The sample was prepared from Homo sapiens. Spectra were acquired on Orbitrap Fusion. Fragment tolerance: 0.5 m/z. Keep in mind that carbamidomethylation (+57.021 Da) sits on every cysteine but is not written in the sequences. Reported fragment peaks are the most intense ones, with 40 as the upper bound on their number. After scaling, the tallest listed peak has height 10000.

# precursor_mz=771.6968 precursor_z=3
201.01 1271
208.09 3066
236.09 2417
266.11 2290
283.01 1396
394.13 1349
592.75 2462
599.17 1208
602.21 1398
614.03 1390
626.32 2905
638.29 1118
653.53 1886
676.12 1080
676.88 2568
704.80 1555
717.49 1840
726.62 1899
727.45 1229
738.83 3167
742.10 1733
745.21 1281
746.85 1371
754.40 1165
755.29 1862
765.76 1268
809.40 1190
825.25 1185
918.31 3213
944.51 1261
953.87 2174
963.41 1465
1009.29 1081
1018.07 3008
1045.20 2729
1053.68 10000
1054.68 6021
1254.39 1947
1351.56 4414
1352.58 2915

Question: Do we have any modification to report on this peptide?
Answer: Yes. Present: a heavy SILAC label on K2, a heavy SILAC label on K17 and a heavy SILAC label on K21.

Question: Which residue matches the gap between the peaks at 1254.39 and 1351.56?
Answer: Peak-to-peak difference 97.17; matches proline (P), residue mass 97.05.

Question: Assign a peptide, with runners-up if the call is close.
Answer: AK(+8)AEASSGDHPTDTEMK(+8)EEQK(+8)
How sure: confident, 99%
Alternative assignments: -

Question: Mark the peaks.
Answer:
b2 208.09
y2-NH3 266.11
y2 283.01
y3-H2O 394.13
b13^2+ 638.29
y11^2+ 676.12
parent-H2O^3+ 765.76
b9 825.25
y16^2+ 918.31
y17-H2O^2+ or b10-H2O 944.51
y17^2+ 953.87
y18^2+ 1018.07
y19^2+ 1053.68
y10 1254.39
y11 1351.56
y11 iso1 1352.58

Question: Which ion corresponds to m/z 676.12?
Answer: The signal at m/z 676.12 corresponds to y11^2+, namely the last 11 residues (PTDTEMKEEQK), charge 2+.

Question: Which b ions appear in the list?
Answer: b2, b9 and b13.